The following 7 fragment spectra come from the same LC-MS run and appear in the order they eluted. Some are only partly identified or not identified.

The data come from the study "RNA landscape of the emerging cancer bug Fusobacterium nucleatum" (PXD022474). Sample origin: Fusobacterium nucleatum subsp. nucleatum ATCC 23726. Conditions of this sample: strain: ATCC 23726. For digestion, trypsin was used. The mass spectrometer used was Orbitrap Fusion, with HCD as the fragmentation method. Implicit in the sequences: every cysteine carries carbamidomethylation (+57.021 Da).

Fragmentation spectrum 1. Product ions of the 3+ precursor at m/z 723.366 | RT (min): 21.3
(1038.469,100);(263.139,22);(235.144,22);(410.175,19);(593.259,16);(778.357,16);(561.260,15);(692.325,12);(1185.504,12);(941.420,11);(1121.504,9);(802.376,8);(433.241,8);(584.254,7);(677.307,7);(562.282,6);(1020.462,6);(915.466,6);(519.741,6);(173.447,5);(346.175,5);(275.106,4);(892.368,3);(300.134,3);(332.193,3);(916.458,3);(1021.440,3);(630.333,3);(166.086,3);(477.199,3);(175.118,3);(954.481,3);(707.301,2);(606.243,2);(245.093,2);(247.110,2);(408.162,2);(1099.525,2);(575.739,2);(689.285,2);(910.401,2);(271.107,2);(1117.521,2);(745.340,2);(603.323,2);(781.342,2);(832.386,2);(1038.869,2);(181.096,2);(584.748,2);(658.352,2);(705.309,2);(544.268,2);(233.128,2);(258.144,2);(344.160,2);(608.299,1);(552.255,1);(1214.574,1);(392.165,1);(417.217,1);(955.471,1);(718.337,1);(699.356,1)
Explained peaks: 175.12 = y1, 417.22 = y4, 630.33 = y6, 745.34 = y7, 802.38 = y8, 915.47 = y9, 1117.52 = y10, 1214.57 = y11, 699.36 = b6, 954.48 = b9, 1099.53 = y10-H2O, 181.10 = b2-H2O
Best match: TPKKEDPASPW[Oxidation]LGDNVNAGR
Probability: 40%
Other contenders: another sequence or form (confidence 60%)
Neutral mass: 2167.076 Da

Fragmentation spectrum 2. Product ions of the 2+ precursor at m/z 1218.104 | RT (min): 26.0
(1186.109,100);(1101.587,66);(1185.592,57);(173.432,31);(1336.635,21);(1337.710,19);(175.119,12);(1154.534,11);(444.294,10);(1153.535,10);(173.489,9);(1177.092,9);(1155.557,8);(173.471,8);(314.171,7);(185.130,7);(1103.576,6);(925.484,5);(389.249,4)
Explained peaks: 175.12 = y1, 389.25 = y3, 1103.58 = y8, 185.13 = b2, 314.17 = b3, 1185.59 = b11-NH3
Best match: ALEISVANM[Oxidation]KEEWNREETLR isolated at M+1
Probability: 55%
Other contenders: ALEISVANMKEEW[Oxidation]NREETLR isolated at M+1 (confidence 15%); another sequence or form (confidence 30%)
The fragments leave the site open.
Neutral mass: 2434.193 Da (M+1 peak)

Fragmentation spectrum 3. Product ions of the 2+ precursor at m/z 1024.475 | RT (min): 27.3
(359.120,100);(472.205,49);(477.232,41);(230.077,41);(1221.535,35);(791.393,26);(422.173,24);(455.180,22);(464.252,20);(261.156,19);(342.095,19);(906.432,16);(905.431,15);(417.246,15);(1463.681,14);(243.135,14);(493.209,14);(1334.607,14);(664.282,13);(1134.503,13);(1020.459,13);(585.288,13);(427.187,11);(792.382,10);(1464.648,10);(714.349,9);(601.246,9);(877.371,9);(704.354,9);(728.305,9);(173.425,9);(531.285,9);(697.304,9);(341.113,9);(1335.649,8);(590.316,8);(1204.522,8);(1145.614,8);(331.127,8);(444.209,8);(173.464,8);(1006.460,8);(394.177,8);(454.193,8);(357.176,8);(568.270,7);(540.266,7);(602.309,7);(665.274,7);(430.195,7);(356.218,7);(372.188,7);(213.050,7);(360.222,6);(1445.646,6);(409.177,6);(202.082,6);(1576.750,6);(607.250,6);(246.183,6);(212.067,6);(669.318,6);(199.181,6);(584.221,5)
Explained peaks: 261.16 = y2, 477.23 = y4, 590.32 = y5, 704.35 = y6, 791.39 = y7, 905.43 = y8, 1020.46 = y9, 1134.50 = y10, 1221.54 = y11, 1334.61 = y12, 1576.75 = y14, 230.08 = b2, 359.12 = b3, 472.21 = b4, 585.29 = b5, 372.19 = y3-H2O, 1204.52 = y11-NH3, 1445.65 = y13-H2O, 212.07 = b2-H2O, 213.05 = b2-NH3, 341.11 = b3-H2O, 342.10 = b3-NH3, 454.19 = b4-H2O, 455.18 = b4-NH3, 697.30 = b6-NH3, 202.08 = a2, 331.13 = a3, 444.21 = a4, 243.14 = int EL, 356.22 = int ELI, 357.18 = int NEL, 430.20 = int ISNN[Deamidated], 906.43 = y8 isotope
Best match: DNELIEISNN[Deamidated]NSNISENK
Probability: 80%
Other contenders: DNELIEISNNN[Deamidated]SNISENK (confidence 20%)
The fragments leave the site open.
Neutral mass: 2046.935 Da

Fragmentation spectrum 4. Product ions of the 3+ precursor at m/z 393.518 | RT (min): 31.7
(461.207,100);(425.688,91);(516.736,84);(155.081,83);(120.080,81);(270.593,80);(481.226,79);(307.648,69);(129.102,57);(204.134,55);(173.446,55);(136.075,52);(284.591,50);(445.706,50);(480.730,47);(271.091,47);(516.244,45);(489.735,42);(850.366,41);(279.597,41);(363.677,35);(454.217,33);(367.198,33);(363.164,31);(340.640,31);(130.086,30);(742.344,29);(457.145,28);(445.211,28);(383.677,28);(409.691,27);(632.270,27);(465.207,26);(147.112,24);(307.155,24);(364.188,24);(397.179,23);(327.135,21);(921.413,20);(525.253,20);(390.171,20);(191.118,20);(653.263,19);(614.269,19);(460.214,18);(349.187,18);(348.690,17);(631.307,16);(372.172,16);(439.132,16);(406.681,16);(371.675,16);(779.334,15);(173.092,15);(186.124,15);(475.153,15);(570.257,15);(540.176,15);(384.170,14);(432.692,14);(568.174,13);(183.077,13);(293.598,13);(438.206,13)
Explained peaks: 147.11 = y1, 204.13 = y2, 367.20 = y3, 454.22 = y7++, 489.74 = y8++, 525.25 = y9++, 129.10 = y1-H2O, 130.09 = y1-NH3, 186.12 = y2-H2O, 349.19 = y3-H2O, 742.34 = y6-H2O, 371.68 = y6-H2O++, 372.17 = y6-NH3++, 445.21 = y7-H2O++, 445.71 = y7-NH3++, 480.73 = y8-H2O++, 481.23 = y8-NH3++, 516.24 = y9-H2O++, 516.74 = y9-NH3++, 183.08 = b2-H2O, 568.17 = b5-H2O, 173.09 = a2, 120.08 = imm F, 136.08 = imm Y
Best match: EAAFEILYGK with a calcium ion in place of two protons (+37.947 Da) (unlocalised)
Probability: 90%
Neutral mass: 1177.532 Da

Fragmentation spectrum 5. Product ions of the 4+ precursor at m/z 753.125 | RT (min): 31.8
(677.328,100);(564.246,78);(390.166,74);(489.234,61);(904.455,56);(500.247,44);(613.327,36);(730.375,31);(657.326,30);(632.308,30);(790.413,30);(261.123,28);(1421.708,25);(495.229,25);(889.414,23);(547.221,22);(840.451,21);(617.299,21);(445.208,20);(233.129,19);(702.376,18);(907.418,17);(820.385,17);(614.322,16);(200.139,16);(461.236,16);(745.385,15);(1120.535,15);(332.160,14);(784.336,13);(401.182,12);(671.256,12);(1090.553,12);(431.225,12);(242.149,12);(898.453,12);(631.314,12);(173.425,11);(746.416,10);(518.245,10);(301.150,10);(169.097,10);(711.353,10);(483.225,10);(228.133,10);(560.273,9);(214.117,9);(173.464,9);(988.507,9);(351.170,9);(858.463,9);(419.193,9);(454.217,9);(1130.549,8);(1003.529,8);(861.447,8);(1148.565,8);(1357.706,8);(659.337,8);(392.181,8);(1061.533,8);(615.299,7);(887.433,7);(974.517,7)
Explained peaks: none
Best match: no confident match
Neutral mass: 3008.471 Da

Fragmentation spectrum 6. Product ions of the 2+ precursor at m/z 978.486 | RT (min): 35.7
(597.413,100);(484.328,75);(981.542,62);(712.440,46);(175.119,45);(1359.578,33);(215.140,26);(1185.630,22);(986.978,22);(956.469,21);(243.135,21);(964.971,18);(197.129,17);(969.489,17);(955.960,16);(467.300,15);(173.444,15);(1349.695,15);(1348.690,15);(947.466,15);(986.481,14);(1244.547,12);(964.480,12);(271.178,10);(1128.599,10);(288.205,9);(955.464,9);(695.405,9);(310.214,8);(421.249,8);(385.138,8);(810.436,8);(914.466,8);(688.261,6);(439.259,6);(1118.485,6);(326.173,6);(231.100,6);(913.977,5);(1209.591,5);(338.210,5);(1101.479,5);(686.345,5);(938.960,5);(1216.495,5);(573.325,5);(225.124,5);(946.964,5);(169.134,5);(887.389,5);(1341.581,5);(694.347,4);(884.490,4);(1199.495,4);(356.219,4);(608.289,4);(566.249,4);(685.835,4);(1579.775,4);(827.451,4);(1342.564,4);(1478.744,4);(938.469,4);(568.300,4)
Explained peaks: 175.12 = y1, 288.21 = y2, 484.33 = y4, 597.41 = y5, 712.44 = y6, 884.49 = y8, 981.54 = y9, 1128.60 = y10, 1185.63 = y11, 1348.69 = y12, 913.98 = y16++, 243.14 = b2, 356.22 = b3, 608.29 = b5, 1244.55 = b11, 1359.58 = b12, 271.18 = y2-NH3, 467.30 = y4-NH3, 695.41 = y6-NH3, 810.44 = y7-NH3, 225.12 = b2-H2O, 338.21 = b3-H2O, 439.26 = b4-H2O, 1341.58 = b12-H2O, 215.14 = a2, 969.49 = precursor-H2O++, 169.13 = int PV-CO, 197.13 = int PV, 310.21 = int IPV, 326.17 = int DIP, 385.14 = int PGDD, 1349.70 = y12 isotope
Best match: ELLTEYGFPGDDIPVIR with a sodium ion in place of a proton (+21.982 Da) (unlocalised)
Probability: 90%
Neutral mass: 1954.957 Da

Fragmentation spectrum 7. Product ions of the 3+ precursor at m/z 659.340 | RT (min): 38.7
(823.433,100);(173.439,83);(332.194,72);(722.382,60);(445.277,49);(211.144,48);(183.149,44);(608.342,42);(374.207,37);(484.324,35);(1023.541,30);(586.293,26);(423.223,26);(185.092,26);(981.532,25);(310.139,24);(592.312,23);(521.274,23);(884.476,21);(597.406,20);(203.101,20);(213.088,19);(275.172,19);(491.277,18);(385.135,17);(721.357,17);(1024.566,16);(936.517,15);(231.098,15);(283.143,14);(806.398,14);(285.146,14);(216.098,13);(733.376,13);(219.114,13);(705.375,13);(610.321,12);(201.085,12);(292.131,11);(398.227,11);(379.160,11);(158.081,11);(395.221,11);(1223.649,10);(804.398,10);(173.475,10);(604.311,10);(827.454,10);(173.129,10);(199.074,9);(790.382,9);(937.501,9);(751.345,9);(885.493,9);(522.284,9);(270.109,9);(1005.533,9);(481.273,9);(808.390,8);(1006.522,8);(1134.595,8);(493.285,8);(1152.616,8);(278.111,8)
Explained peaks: 275.17 = y3, 332.19 = y4, 445.28 = y5, 608.34 = y6, 722.38 = y7, 823.43 = y8, 936.52 = y9, 1023.54 = y10, 231.10 = b2, 1005.53 = y10-H2O, 1006.52 = y10-NH3, 213.09 = b2-H2O, 310.14 = b3-H2O, 423.22 = b4-H2O, 586.29 = b5-H2O, 804.40 = b7-H2O, 203.10 = a2, 183.15 = int PL-CO, 201.09 = int AE, 211.14 = int PL, 216.10 = int TN, 219.11 = int FA, 374.21 = int PLY, 379.16 = int TNY, 521.27 = int PLYF, 592.31 = int PLYFA, 721.36 = int PLYFAE
Best match: ETPLYFAESLTNYLGGAK isolated at M+2
Probability: 90%
Explained intensity: 59%
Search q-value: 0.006
Neutral mass: 1974.998 Da (M+2 peak)